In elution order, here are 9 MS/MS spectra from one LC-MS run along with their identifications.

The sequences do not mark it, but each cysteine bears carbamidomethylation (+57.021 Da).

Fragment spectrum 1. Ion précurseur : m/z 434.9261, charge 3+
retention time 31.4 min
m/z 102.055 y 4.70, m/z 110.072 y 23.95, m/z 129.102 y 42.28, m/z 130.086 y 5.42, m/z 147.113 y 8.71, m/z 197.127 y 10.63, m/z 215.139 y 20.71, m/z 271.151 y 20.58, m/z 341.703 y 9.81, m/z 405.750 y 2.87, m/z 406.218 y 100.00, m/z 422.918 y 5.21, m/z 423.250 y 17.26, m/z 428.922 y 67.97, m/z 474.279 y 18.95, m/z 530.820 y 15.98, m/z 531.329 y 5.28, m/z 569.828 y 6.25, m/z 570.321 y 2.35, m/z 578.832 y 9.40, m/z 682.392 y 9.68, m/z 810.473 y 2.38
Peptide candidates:
1) ELLHKHRLEK 0.99
Monoisotopic mass: 1301.7568 Da; Error: -0.3 ppm; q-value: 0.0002; Precursor neutral mass: 1301.756 Da
What each peak is: y1+ 147.113 | y5+ 682.392 | y5++ 341.703 | y6++ 405.750 | y7++ 474.279 | y8++ 530.820 | b9++ 578.832 | y1-H2O+ 129.102 | y1-NH3+ 130.086 | b9-H2O++ 569.828 | b9-NH3++ 570.321 | a1+ 102.055 | a2+ 215.139 | p-H2O+++ 428.922 | imm H 110.072

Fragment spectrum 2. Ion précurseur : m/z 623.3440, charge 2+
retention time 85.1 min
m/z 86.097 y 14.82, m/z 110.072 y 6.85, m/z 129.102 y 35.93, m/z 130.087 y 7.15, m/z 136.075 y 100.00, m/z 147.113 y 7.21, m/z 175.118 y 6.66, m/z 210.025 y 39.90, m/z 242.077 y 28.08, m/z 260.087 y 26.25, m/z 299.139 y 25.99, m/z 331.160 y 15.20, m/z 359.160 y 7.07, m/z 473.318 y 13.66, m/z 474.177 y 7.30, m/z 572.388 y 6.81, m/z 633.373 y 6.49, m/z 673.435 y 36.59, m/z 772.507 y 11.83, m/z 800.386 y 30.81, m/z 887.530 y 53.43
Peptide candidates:
1) DSGVDVTVGLRK 0.99
Monoisotopic mass: 1244.6725 Da; Error: +0.8 ppm; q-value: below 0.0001; Precursor neutral mass: 1244.673 Da
What each peak is: y1+ 147.113 | y4+ 473.318 | y5+ 572.388 | y6+ 673.435 | y7+ 772.507 | y8+ 887.530 | b3+ 260.087 | b4+ 359.160 | b5+ 474.177 | y1-H2O+ 129.102 | y1-NH3+ 130.087 | b3-H2O+ 242.077 | a4+ 331.160 | imm L/I 86.097

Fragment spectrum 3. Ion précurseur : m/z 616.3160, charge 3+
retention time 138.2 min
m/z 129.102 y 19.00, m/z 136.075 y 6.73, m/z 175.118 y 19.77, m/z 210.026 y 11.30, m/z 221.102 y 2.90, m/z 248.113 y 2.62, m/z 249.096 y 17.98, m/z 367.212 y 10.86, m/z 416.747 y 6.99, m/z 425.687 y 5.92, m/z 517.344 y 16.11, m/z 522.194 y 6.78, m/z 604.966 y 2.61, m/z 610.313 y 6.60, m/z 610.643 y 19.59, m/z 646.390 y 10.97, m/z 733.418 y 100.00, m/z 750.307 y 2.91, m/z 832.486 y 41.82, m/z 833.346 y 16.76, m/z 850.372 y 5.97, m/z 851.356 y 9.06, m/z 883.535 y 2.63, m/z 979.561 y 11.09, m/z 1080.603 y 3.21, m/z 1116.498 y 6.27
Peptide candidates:
1) QHSADVETFVSETIKR 0.90
Monoisotopic mass: 1845.9221 Da; Error: +2.2 ppm; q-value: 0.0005; Precursor neutral mass: 1845.926 Da
What each peak is: y1+ 175.118 | y4+ 517.344 | y5+ 646.390 | y6+ 733.418 | y6++ 367.212 | y7+ 832.486 | y7++ 416.747 | y8+ 979.561 | y9+ 1080.603 | b2-H2O+ 248.113 | b2-NH3+ 249.096 | b5-NH3+ 522.194 | b7-NH3+ 750.307 | b8-H2O+ 850.372 | b8-NH3+ 851.356 | b8-H2O++ 425.687 | p-H2O+++ 610.313 | p-NH3+++ 610.643

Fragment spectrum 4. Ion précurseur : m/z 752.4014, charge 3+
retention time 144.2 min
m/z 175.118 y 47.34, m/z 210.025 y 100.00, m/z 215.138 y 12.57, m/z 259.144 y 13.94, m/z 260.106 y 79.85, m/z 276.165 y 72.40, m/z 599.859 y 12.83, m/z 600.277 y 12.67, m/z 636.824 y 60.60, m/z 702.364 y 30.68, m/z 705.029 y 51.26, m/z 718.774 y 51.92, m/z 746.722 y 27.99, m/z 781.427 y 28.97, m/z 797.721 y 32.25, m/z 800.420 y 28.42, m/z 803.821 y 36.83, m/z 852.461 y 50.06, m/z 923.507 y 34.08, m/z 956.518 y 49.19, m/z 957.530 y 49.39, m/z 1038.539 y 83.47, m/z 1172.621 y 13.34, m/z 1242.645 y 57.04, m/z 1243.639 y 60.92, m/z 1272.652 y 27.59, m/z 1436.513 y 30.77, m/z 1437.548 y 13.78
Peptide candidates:
1) KADQAKVELPHDAAFFIAQR 0.90
Monoisotopic mass: 2254.1859 Da; Error: -1.5 ppm; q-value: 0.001; Precursor neutral mass: 2254.182 Da
What each peak is: y1+ 175.118 | y6+ 781.427 | y7+ 852.461 | y8+ 923.507 | y9+ 1038.539 | y11+ 1272.652 | y11++ 636.824 | b13++ 702.364 | p-NH3+++ 746.722

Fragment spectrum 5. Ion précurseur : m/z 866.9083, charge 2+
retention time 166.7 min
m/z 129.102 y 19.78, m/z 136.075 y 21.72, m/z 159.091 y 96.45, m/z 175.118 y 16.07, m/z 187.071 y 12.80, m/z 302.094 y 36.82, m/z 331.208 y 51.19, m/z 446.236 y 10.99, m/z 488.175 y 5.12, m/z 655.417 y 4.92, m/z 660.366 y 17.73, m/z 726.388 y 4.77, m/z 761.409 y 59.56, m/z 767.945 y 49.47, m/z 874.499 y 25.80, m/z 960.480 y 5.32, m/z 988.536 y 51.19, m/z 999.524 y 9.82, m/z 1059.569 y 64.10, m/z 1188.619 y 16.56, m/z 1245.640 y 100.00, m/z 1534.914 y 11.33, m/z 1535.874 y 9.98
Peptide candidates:
1) DADWGEANLTTIDGVR 0.99
Monoisotopic mass: 1731.8064 Da; Error: -2.5 ppm; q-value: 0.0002; Precursor neutral mass: 1731.802 Da
What each peak is: y1+ 175.118 | y3+ 331.208 | y4+ 446.236 | y6+ 660.366 | y7+ 761.409 | y8+ 874.499 | y9+ 988.536 | y10+ 1059.569 | y11+ 1188.619 | y12+ 1245.640 | b2+ 187.071 | b3+ 302.094 | b4+ 488.175 | imm W 159.091

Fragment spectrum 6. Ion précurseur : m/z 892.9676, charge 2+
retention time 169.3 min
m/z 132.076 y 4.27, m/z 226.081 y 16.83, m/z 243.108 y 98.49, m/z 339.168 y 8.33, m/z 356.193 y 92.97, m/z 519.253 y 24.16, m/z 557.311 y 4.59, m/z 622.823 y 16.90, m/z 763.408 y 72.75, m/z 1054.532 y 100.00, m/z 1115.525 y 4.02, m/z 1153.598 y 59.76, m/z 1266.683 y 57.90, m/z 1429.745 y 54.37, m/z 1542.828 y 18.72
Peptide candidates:
1) NQLYLVYQPQISYR 0.90
Monoisotopic mass: 1783.9257 Da; Error: -2.8 ppm; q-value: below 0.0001; Precursor neutral mass: 1783.921 Da
What each peak is: y6+ 763.408 | y8+ 1054.532 | y9+ 1153.598 | y10+ 1266.683 | y11+ 1429.745 | y12+ 1542.828 | b2+ 243.108 | b3+ 356.193 | b4+ 519.253 | b2-NH3+ 226.081 | b3-NH3+ 339.168

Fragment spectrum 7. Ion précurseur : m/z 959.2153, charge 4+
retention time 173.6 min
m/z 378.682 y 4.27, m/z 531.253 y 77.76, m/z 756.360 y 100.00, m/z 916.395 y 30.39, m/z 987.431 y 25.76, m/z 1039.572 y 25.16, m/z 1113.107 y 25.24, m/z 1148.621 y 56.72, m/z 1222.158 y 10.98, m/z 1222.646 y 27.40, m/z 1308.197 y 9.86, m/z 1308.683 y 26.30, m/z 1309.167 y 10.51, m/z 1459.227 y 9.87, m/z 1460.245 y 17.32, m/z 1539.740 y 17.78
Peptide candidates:
1) INQLVVRPTLQTTRDDNIFAFGDCAACPQPGSDR isolated at M+1 0.90
Monoisotopic mass: 3831.8421 Da; Precursor neutral mass: 3832.832 Da (M+1 peak)
What each peak is: y5+ 531.253 | y7+ 756.360 | y7++ 378.682 | y8+ 916.395 | y9+ 987.431 | b18++ 1039.572 | b19++ 1113.107 | b20++ 1148.621 | b21++ 1222.158 | b23++ 1308.197 | b26++ 1459.227

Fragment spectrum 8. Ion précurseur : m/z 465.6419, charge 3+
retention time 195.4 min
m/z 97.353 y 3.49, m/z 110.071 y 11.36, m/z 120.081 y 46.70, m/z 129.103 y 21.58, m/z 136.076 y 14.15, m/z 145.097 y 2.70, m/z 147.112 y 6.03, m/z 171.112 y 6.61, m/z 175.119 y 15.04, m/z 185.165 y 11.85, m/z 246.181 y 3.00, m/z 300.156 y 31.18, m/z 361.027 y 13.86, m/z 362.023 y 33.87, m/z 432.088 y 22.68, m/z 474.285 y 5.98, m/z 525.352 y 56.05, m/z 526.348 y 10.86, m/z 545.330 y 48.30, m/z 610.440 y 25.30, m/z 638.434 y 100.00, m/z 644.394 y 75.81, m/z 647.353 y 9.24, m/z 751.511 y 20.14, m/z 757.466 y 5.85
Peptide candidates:
1) RVVLGLIVAEVVK 0.99
Monoisotopic mass: 1393.9021 Da; Error: +1.3 ppm; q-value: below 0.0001; Precursor neutral mass: 1393.904 Da
What each peak is: y1+ 147.112 | y2+ 246.181 | y4+ 474.285 | y5+ 545.330 | y6+ 644.394 | b5+ 525.352 | b6+ 638.434 | b7+ 751.511 | y1-H2O+ 129.103 | b2-NH3++ 120.081 | a6+ 610.440 | LG internal 171.112 | VAE internal 300.156

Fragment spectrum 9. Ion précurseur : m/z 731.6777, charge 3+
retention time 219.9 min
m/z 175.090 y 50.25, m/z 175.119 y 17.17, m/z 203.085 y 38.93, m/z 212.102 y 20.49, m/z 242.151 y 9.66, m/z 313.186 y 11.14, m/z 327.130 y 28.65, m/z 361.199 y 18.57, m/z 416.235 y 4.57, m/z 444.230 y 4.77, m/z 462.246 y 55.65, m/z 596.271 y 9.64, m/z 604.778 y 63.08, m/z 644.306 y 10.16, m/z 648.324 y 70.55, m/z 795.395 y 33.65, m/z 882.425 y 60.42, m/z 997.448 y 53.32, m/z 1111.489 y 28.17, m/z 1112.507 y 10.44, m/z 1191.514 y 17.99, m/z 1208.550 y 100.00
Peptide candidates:
1) AMAGLAEVAGNPNDSFWTWR 0.99
Monoisotopic mass: 2192.0109 Da; Error: +0.2 ppm; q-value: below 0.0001; Precursor neutral mass: 2192.011 Da
What each peak is: y1+ 175.119 | y2+ 361.199 | y3+ 462.246 | y4+ 648.324 | y5+ 795.395 | y6+ 882.425 | y7+ 997.448 | y8+ 1111.489 | y9+ 1208.550 | y9++ 604.778 | b2+ 203.085 | b5+ 444.230 | b7+ 644.306 | y9-NH3+ 1191.514 | y9-NH3++ 596.271 | a2+ 175.090 | a5+ 416.235 | NP internal 212.102 | AGL internal 242.151 | AGLA internal 313.186 | PND internal 327.130

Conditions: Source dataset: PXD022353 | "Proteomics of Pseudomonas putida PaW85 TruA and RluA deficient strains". This one is from Pseudomonas putida KT2440. Cells grown in M9 glucose + casamino acids to mid-log (OD580 ~1.0); whole-cell proteome trypsin digested; label-free LC-MS/MS on Agilent 1200 nanoLC with LTQ Orbitrap XL; MaxQuant/Perseus quantification. Conditions of this sample: strain: PaW85 (KT2440 isogenic); material: whole cells; genotype: truA deletion; medium: M9 glucose + casamino acids; time: mid-log phase. Digestion of the proteins employed trypsin. The instrument in this experiment was LTQ Orbitrap XL.